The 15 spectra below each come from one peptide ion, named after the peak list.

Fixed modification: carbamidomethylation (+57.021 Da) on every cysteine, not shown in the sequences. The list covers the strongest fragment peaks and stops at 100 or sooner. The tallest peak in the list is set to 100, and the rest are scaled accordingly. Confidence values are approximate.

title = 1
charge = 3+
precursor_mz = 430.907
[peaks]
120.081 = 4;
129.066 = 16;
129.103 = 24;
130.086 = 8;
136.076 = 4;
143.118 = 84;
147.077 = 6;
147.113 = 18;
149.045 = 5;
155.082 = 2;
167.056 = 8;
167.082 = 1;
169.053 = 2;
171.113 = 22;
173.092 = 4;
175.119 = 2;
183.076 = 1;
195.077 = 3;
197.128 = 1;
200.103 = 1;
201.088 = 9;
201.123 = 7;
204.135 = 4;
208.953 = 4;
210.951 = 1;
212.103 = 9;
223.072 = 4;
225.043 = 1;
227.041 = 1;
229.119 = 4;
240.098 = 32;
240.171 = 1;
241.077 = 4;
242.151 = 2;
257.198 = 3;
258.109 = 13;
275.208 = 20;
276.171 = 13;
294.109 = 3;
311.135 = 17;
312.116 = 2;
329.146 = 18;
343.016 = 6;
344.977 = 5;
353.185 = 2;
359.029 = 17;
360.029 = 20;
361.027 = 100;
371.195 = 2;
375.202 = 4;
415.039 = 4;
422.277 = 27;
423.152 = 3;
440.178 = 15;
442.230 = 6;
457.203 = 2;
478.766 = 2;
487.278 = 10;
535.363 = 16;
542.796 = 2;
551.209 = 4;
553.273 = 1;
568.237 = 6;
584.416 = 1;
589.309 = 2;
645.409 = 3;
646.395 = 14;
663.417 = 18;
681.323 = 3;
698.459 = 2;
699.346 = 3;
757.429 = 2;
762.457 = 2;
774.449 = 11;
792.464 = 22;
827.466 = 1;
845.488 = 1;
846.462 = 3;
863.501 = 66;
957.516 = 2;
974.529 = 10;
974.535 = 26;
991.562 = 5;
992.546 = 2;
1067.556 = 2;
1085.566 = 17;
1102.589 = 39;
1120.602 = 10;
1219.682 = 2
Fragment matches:
y(1) +K 147.113
y(2) +K 275.208
y(3) +F 422.277
y(4) +I 535.363
y(5) +Q 663.417
y(6) +E 792.464
y(7) +A 863.501
y(8) +Q 991.562
y(9) +E 1120.602
y(10) +V 1219.682
b(2) +AV 171.113
y(1)-H2O 129.103
y(1)-NH3 130.086
y(2)-H2O 257.198
y(5)-NH3 646.395
y(6)-H2O 774.449
y(7)-H2O 845.488
y(8)-NH3 974.529
y(8)-H2O²⁺ 487.278
y(9)-H2O 1102.589
a(2) 143.118
internal AE-CO 173.092
internal AE-H2O 183.076
internal QA 200.103
internal AE 201.088
internal VE-CO 201.123
internal VE 229.119
internal EQ-H2O 240.098
internal QI 242.151
internal EQ 258.109
internal FK 276.171
internal EQA-H2O 311.135
internal EQA 329.146
internal EQI-H2O 353.185
internal EQI 371.195
internal AEQI 442.230
internal QAEQ 457.203
Imm-F 120.081
Interpretation: AVEQAEQIFKK (prob. 99%)
Molecular formula: C58H95N15O18; Matched intensity: 62%; Bond coverage: 10 of 10

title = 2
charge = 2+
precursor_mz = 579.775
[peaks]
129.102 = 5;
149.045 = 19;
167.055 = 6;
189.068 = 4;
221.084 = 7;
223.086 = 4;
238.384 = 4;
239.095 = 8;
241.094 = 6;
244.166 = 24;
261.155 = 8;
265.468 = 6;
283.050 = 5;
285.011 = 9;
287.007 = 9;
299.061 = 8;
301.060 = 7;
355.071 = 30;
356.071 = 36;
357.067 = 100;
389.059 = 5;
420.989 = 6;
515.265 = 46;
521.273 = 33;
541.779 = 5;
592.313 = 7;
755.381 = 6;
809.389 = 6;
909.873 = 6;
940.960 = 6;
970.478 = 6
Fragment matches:
y(2) +NK 261.155
y(4) +PY 521.273
y(5) +A 592.313
y(6) +Y 755.381
y(8) +NT 970.478
y(1)-H2O 129.102
Interpretation: STNTYAPYNK (prob. 90%)
Molecular formula: C51H75N13O18; Matched intensity: 15%; Bond coverage: 5 of 9

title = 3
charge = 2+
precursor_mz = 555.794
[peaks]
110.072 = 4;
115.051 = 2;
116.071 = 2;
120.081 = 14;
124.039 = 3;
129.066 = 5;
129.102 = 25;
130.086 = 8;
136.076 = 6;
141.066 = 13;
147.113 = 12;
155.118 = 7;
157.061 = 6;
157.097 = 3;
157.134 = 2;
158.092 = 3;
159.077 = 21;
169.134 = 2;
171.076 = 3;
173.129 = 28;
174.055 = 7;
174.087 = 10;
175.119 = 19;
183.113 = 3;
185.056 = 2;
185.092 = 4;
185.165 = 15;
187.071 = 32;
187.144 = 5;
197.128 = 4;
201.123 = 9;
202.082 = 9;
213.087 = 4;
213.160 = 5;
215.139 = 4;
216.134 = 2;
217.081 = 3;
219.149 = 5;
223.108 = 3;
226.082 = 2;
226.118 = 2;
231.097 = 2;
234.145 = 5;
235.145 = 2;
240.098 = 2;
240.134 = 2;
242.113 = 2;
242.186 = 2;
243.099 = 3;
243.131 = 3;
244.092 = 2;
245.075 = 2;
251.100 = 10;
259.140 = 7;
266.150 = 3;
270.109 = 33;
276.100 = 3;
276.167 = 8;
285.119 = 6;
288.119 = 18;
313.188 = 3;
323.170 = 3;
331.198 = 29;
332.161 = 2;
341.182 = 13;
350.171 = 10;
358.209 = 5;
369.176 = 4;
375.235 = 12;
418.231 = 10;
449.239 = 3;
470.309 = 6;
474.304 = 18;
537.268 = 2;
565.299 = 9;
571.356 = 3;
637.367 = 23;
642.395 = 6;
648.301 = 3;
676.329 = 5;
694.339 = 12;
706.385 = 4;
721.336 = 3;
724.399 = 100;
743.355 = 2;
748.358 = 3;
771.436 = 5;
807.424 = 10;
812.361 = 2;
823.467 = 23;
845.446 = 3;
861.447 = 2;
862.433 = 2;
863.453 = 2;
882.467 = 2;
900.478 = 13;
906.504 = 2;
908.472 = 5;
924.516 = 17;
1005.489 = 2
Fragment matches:
y(1) +R 175.119
y(2) +T 276.167
y(3) +V 375.235
y(4) +V 474.304
y(5) +Y 637.367
y(6) +S 724.399
y(7) +V 823.467
y(8) +T 924.516
b(2) +GE 187.071
b(3) +T 288.119
y(1)-NH3 158.092
y(2)-NH3 259.140
y(3)-NH3 358.209
y(6)-H2O 706.385
y(8)-H2O 906.504
b(3)-H2O 270.109
b(4)-H2O 369.176
a(2) 159.077
internal TV-CO 173.129
internal TV-H2O 183.113
internal TV 201.123
internal ET-H2O 213.087
internal ET 231.097
internal VSY-H2O 332.161
internal VSY 350.171
internal VSYV 449.239
Imm-Y 136.076
Interpretation: GETVSYVVTR (prob. 99%)
Molecular formula: C48H79N13O17; Matched intensity: 51%; Bond coverage: 8 of 9

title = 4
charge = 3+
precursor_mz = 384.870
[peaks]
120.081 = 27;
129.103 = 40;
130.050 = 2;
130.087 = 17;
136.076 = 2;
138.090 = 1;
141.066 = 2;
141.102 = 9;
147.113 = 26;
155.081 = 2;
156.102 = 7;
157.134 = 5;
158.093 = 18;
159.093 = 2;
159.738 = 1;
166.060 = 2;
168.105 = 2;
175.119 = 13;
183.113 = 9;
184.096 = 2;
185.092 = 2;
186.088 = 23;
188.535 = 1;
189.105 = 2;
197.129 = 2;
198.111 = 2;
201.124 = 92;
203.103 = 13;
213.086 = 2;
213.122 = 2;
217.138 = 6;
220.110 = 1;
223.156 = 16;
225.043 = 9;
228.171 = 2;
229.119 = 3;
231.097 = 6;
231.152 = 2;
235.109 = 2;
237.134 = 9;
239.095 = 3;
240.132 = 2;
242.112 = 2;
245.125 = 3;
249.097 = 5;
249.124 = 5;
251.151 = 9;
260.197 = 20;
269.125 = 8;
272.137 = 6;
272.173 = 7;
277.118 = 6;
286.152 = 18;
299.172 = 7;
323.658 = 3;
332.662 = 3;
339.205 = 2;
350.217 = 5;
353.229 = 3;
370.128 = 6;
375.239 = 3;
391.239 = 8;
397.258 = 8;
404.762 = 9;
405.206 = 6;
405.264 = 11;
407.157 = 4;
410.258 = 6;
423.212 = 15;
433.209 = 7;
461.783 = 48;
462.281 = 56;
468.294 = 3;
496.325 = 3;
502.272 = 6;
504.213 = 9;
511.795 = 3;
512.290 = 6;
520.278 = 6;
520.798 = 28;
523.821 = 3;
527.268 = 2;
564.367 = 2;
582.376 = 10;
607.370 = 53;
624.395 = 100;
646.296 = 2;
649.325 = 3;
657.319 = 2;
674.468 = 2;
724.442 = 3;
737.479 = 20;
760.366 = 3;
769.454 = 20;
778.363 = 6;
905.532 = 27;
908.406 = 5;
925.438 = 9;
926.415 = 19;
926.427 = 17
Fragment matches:
y(1) +K 147.113
y(2) +I 260.197
y(3) +M 391.239
y(4) +E 520.278
y(5) +E 649.325
y(6) +E 778.363
y(7) +F 925.438
y(8)²⁺ +K 527.268
b(2) +VK 228.171
b(3) +F 375.239
y(1)-H2O 129.103
y(1)-NH3 130.087
y(4)-H2O 502.272
y(6)-H2O 760.366
y(7)-NH3 908.406
Imm-F 120.081
Interpretation: VKFEEEMIK (prob. 90%)
Molecular formula: C52H85N11O16S; Matched intensity: 17%; Bond coverage: 8 of 8; Protein's organism: Trichoplusia ni

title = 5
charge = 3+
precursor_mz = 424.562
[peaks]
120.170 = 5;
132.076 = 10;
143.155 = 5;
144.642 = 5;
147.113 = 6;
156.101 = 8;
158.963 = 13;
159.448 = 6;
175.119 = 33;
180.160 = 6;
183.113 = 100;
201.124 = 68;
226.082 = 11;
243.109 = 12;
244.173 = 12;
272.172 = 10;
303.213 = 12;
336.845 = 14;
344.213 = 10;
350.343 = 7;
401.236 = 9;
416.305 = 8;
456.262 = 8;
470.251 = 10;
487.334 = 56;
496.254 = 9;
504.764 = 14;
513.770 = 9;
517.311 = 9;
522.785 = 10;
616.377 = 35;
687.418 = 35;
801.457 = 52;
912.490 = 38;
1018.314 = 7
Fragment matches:
y(1) +R 175.119
y(2) +K 303.213
y(3) +L 416.305
y(4) +A 487.334
y(4)²⁺ 244.173
y(5) +E 616.377
y(6) +A 687.418
y(6)²⁺ 344.213
y(7) +N 801.457
y(7)²⁺ 401.236
y(8)-NH3 912.490
y(8)-H2O²⁺ 456.262
y(9)-NH3²⁺ 513.770
a(2) 201.124
internal NQ 243.109
Interpretation: EVNQNAEALKR (prob. 99%)
Molecular formula: C52H90N18O19; Matched intensity: 60%; Bond coverage: 7 of 10

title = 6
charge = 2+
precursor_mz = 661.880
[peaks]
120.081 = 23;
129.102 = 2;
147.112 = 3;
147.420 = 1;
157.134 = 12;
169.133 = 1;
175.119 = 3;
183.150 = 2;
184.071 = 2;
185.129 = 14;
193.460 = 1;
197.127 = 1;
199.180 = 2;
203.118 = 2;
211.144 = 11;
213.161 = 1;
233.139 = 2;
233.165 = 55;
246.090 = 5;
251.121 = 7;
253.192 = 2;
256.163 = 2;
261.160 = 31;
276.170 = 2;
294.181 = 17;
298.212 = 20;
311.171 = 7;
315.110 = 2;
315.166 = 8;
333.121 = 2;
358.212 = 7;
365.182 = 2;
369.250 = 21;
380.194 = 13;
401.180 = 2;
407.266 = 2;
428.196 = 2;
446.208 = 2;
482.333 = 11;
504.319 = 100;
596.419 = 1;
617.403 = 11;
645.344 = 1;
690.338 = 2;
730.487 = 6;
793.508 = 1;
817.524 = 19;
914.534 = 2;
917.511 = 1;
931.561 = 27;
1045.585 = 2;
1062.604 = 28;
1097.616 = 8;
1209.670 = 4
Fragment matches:
y(1) +K 147.112
y(2) +F 294.181
y(3) +L 407.266
y(4) +P 504.319
y(5) +I 617.403
y(6) +L 730.487
y(7) +S 817.524
y(8) +N 931.561
y(9) +M 1062.604
y(10) +F 1209.670
b(2) +LF 261.160
y(1)-H2O 129.102
y(2)-H2O 276.170
y(8)-NH3 914.534
y(9)-NH3 1045.585
a(2) 233.165
internal IP-CO 183.150
internal IP 211.144
internal MN 246.090
internal MNS-H2O 315.110
internal NSL 315.166
internal MNS 333.121
internal PLF 358.212
internal MNSL 446.208
Imm-F 120.081
Interpretation: LFMNSLIPLFK (prob. 99%)
Molecular formula: C65H103N13O14S; Matched intensity: 71%; Bond coverage: 10 of 10

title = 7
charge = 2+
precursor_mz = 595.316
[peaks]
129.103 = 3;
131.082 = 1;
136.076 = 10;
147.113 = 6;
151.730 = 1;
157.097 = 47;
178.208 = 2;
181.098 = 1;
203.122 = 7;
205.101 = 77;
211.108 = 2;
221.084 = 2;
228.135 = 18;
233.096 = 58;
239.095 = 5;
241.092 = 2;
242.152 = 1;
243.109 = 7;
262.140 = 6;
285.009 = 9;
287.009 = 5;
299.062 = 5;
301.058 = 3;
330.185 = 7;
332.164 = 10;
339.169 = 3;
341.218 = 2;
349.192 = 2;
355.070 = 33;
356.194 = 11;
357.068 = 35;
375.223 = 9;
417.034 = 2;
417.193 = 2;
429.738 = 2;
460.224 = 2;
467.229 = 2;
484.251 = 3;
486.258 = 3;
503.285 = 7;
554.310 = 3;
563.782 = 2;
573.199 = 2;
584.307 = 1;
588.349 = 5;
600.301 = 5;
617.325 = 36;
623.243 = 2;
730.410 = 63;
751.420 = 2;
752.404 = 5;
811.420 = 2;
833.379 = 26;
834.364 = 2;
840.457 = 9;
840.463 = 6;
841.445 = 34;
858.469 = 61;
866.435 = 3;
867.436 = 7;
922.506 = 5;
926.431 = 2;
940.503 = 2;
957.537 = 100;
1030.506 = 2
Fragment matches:
y(1) +K 147.113
y(2) +D 262.140
y(3) +L 375.223
y(4) +Q 503.285
y(5) +N 617.325
y(6) +I 730.410
y(7) +Q 858.469
y(7)²⁺ 429.738
y(8) +V 957.537
b(2) +TM 233.096
b(3) +V 332.164
b(4) +Q 460.224
y(1)-H2O 129.103
y(4)-NH3 486.258
y(5)-NH3 600.301
y(7)-H2O 840.457
y(7)-NH3 841.445
y(8)-NH3 940.503
a(2) 205.101
internal VQ 228.135
internal QI 242.152
internal NQ 243.109
internal VQI 341.218
internal QIN 356.194
internal QINQ 484.251
Interpretation: TMVQINQLDK (prob. 99%)
Molecular formula: C50H88N14O17S; Matched intensity: 67%; Bond coverage: 8 of 9; Protein's organism: Trichoplusia ni

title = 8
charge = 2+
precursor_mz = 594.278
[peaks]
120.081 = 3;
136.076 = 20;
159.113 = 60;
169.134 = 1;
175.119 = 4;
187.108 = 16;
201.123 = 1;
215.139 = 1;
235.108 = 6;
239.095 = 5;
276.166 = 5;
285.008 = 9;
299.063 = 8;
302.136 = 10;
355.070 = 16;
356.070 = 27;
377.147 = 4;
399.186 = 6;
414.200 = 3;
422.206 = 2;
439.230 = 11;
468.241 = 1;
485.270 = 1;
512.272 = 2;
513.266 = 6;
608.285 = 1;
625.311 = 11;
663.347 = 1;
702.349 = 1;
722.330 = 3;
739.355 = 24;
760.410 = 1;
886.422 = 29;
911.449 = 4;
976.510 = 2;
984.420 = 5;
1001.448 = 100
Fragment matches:
y(1) +R 175.119
y(2) +T 276.166
y(3) +Y 439.230
y(4) +W 625.311
y(5) +N 739.355
y(6) +F 886.422
y(7) +D 1001.448
b(2) +SV 187.108
b(3) +D 302.136
y(3)-NH3 422.206
y(4)-NH3 608.285
y(5)-NH3 722.330
y(7)-NH3 984.420
a(2) 159.113
internal DFN 377.147
Imm-F 120.081
Imm-Y 136.076
Interpretation: SVDFNWYTR (prob. 99%)
Molecular formula: C55H74N14O16; Matched intensity: 75%; Bond coverage: 7 of 8; Protein's organism: Trichoplusia ni

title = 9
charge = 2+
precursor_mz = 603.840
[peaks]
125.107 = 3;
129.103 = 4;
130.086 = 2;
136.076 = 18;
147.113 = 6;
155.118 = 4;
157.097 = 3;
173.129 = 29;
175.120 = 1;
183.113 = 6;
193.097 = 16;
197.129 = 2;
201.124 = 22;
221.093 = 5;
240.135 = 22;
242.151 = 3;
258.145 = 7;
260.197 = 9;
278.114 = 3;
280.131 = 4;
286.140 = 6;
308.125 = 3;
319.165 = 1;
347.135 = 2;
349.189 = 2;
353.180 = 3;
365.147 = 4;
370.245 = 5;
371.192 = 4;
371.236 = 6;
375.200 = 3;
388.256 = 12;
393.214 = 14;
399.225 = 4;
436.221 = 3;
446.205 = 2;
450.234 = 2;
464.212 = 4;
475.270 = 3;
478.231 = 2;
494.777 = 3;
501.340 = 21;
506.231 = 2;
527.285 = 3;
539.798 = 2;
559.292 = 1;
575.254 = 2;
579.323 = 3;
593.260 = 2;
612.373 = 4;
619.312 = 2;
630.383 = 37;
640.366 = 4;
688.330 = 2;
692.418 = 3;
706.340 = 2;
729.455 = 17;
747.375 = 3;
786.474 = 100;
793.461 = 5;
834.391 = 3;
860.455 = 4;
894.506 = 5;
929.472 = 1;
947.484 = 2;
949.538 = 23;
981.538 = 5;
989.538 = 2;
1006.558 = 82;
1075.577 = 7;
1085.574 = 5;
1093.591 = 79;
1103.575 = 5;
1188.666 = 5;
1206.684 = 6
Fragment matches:
y(1) +K 147.113
y(2) +L 260.197
y(3) +Q 388.256
y(4) +L 501.340
y(5) +E 630.383
y(6) +V 729.455
y(7) +G 786.474
y(8) +Y 949.538
y(8)²⁺ 475.270
y(9) +G 1006.558
y(10) +S 1093.591
b(2) +LS 201.124
b(3) +G 258.145
b(5) +YG 478.231
b(7) +VE 706.340
b(9) +LQ 947.484
y(1)-H2O 129.103
y(1)-NH3 130.086
y(3)-H2O 370.245
y(5)-H2O 612.373
y(9)-NH3 989.538
y(9)-H2O²⁺ 494.777
y(10)-H2O 1075.577
b(2)-H2O 183.113
b(3)-H2O 240.135
b(6)-H2O 559.292
b(7)-H2O 688.330
b(9)-H2O 929.472
a(2) 173.129
a(5) 450.234
internal GV 157.097
internal GY-CO 193.097
internal GY 221.093
internal LQ 242.151
internal GYG 278.114
internal GVE 286.140
internal SGY 308.125
internal ELQ-H2O 353.180
internal SGYG 365.147
internal ELQ 371.192
internal GVEL 399.225
Imm-Y 136.076
Interpretation: LSGYGVELQLK (prob. 99%)
Molecular formula: C55H91N13O17; Matched intensity: 83%; Bond coverage: 10 of 10

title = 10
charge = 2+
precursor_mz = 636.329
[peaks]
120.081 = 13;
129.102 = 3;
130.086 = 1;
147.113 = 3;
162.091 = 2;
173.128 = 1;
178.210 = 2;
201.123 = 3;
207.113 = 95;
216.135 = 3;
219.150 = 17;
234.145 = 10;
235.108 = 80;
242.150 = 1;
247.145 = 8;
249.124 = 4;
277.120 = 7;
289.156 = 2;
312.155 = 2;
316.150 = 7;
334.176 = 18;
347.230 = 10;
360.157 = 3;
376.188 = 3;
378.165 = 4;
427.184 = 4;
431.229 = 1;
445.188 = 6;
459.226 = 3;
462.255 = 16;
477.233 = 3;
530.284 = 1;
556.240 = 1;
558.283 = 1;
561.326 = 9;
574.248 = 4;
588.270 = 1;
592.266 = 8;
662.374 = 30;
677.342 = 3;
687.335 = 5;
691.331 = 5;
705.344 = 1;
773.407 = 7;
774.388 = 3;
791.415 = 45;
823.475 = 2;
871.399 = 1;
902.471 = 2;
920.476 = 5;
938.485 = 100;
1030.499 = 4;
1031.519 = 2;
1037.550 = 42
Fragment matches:
y(1) +K 147.113
y(2) +S 234.145
y(3) +I 347.230
y(4) +D 462.255
y(5) +V 561.326
y(6) +T 662.374
y(7) +E 791.415
y(8) +F 938.485
y(9) +V 1037.550
b(2) +SF 235.108
b(3) +V 334.176
y(1)-H2O 129.102
y(1)-NH3 130.086
y(2)-H2O 216.135
y(7)-H2O 773.407
y(7)-NH3 774.388
y(8)-H2O 920.476
a(2) 207.113
internal TV-CO 173.128
internal TV 201.123
internal FV-CO 219.150
internal FV 247.145
internal FE-CO 249.124
internal FE 277.120
internal TVD 316.150
internal FET-H2O 360.157
internal VFE 376.188
internal FET 378.165
internal VFET 477.233
Imm-F 120.081
Interpretation: SFVFETVDISK (prob. 99%)
Molecular formula: C59H90N12O19; Matched intensity: 90%; Bond coverage: 9 of 10

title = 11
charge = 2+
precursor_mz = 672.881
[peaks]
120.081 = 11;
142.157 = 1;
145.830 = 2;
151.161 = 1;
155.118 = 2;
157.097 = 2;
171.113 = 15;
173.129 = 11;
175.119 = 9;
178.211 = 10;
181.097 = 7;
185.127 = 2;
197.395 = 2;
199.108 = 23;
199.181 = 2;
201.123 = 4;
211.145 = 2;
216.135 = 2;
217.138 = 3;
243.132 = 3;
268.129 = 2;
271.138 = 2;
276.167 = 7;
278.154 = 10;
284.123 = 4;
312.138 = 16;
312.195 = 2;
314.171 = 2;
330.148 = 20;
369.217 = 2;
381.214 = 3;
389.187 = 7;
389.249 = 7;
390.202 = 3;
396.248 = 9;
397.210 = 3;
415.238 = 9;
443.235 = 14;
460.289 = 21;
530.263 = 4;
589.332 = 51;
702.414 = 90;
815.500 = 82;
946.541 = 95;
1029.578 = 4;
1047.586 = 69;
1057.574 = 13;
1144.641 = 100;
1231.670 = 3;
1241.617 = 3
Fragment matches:
y(1) +R 175.119
y(2) +T 276.167
y(3) +L 389.249
y(4) +A 460.289
y(5) +E 589.332
y(6) +L 702.414
y(7) +L 815.500
y(8) +M 946.541
y(9) +T 1047.586
y(10) +P 1144.641
y(11) +S 1231.670
b(2) +LS 201.123
b(5) +PTM 530.263
y(9)-H2O 1029.578
b(4)-H2O 381.214
a(2) 173.129
internal PT-CO 171.113
internal PT-H2O 181.097
internal AL 185.127
internal PT 199.108
internal LE 243.132
internal PTM-H2O 312.138
internal LEA 314.171
internal PTM 330.148
internal PTML 443.235
Interpretation: LSPTMLLEALTR (prob. 99%)
Molecular formula: C59H105N15O18S; Matched intensity: 86%; Bond coverage: 11 of 11

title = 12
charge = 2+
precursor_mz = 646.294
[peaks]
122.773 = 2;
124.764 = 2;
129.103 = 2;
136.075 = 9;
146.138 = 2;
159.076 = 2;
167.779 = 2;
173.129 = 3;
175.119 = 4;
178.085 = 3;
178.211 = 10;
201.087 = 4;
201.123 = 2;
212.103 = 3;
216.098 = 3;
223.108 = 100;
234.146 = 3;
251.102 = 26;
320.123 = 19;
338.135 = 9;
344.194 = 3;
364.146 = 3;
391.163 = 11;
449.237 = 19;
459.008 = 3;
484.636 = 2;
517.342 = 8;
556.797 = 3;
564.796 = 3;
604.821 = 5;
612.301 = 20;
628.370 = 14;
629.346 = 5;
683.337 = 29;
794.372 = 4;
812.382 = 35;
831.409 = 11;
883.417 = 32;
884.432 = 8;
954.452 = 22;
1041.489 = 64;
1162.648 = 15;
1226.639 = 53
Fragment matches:
y(2) +SK 234.146
y(4) +SQ 449.237
y(5) +Y 612.301
y(6) +A 683.337
y(7) +E 812.382
y(8) +A 883.417
y(9) +A 954.452
y(10) +S 1041.489
b(2) +SY 251.102
b(3) +S 338.135
y(1)-H2O 129.103
y(3)-H2O 344.194
y(7)-H2O 794.372
b(3)-H2O 320.123
b(4)-H2O 391.163
a(2) 223.108
internal SA 159.076
internal AE 201.087
internal SQ 216.098
Imm-Y 136.075
Interpretation: SYSAAEAYSQSK (prob. 99%)
Molecular formula: C55H82N14O22; Matched intensity: 71%; Bond coverage: 8 of 11

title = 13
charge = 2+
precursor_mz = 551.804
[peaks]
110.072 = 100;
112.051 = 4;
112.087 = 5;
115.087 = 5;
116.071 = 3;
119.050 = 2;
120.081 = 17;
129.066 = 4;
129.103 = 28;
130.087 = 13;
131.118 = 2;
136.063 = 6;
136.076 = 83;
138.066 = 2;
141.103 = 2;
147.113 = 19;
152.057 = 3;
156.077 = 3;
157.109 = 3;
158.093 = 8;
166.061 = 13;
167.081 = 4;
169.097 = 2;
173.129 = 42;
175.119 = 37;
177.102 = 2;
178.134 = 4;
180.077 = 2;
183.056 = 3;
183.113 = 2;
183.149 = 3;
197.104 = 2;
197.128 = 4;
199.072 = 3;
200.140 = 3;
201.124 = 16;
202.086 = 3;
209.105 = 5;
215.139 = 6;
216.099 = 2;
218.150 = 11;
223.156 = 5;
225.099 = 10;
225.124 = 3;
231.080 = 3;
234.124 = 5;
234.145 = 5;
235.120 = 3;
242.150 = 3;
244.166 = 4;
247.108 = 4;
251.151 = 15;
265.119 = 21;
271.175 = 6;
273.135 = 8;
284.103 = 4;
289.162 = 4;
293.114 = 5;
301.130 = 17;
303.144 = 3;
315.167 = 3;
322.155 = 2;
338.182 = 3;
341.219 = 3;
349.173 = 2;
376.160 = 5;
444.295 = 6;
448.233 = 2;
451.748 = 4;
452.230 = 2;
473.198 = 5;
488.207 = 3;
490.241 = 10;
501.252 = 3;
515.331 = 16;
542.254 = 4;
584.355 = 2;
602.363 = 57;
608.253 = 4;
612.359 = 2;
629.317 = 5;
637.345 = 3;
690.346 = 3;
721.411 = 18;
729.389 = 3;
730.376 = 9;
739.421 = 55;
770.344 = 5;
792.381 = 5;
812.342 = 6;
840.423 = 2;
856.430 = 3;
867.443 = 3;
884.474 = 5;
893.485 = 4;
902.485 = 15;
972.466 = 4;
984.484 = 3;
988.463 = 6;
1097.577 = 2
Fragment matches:
y(1) +R 175.119
y(4) +GVL 444.295
y(5) +A 515.331
y(6) +S 602.363
y(7) +H 739.421
y(8) +Y 902.485
y(8)²⁺ 451.748
b(2) +SL 201.124
y(1)-H2O 157.109
y(1)-NH3 158.093
y(2)-NH3 271.175
y(6)-H2O 584.355
y(7)-H2O 721.411
y(8)-H2O 884.474
b(2)-H2O 183.113
a(2) 173.129
internal AG 129.066
internal HS-CO 197.104
internal SAG 216.099
internal HS 225.099
internal YH-CO 273.135
internal YH 301.130
internal SAGV 315.167
internal AGVL 341.219
Imm-H 110.072
Imm-R-NH3 112.087
Imm-Y 136.076
Interpretation: SLYHSAGVLR (prob. 99%)
Molecular formula: C49H79N15O14; Matched intensity: 58%; Bond coverage: 6 of 9

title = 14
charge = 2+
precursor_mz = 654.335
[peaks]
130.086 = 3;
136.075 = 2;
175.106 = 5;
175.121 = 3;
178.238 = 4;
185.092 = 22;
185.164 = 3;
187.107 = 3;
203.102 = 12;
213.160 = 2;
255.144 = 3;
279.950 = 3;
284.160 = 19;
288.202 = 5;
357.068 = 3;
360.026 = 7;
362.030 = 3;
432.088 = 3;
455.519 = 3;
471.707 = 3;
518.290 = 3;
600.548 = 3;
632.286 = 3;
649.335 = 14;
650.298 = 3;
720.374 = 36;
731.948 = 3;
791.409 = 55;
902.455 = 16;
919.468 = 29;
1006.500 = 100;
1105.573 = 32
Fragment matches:
y(1) +R 175.121
y(2) +L 288.202
y(4) +TE 518.290
y(5) +M 649.335
y(6) +A 720.374
y(7) +A 791.409
y(8) +Q 919.468
y(9) +S 1006.500
y(10) +V 1105.573
b(2) +TT 203.102
y(8)-NH3 902.455
b(2)-H2O 185.092
b(3)-H2O 284.160
a(2) 175.106
internal VS 187.107
Interpretation: TTVSQAAMTELR (prob. 99%)
Molecular formula: C53H94N16O20S; Matched intensity: 87%; Bond coverage: 9 of 11; Protein's organism: Trichoplusia ni

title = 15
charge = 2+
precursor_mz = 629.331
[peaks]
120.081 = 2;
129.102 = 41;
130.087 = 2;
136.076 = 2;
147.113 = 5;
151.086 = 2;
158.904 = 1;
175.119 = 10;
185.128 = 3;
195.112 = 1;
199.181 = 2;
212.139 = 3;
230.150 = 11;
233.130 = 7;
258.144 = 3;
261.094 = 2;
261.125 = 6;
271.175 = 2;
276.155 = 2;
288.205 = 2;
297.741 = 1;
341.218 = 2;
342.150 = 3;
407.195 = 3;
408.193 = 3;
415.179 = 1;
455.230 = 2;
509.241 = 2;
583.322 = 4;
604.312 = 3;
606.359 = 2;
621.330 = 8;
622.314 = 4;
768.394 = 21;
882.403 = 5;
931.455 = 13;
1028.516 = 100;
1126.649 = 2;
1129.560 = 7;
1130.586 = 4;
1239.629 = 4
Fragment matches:
y(1) +K 147.113
y(2) +E 276.155
y(3) +M 407.195
y(5) +TL 621.330
y(6) +F 768.394
y(7) +Y 931.455
y(8) +P 1028.516
y(9) +T 1129.560
b(2) +KT 230.150
y(1)-H2O 129.102
y(1)-NH3 130.087
y(2)-H2O 258.144
b(2)-H2O 212.139
internal PY-CO 233.130
internal PY 261.125
internal PYF 408.193
internal TPYF 509.241
Imm-F 120.081
Imm-Y 136.076
Interpretation: KTPYFTLMEK (prob. 99%)
Molecular formula: C59H92N12O16S; Matched intensity: 80%; Bond coverage: 8 of 9; Protein's organism: Trichoplusia ni

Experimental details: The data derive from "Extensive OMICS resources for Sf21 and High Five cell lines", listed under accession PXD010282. Species listed for the study: Spodoptera frugiperda and Trichoplusia ni. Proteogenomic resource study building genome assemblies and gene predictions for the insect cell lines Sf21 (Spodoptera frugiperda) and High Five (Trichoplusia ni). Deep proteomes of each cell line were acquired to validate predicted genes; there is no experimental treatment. Enzymatic digestion was performed using trypsin. These are deconvoluted peaks, so an ion of higher charge, the precursor included, can appear at its 1+ m/z.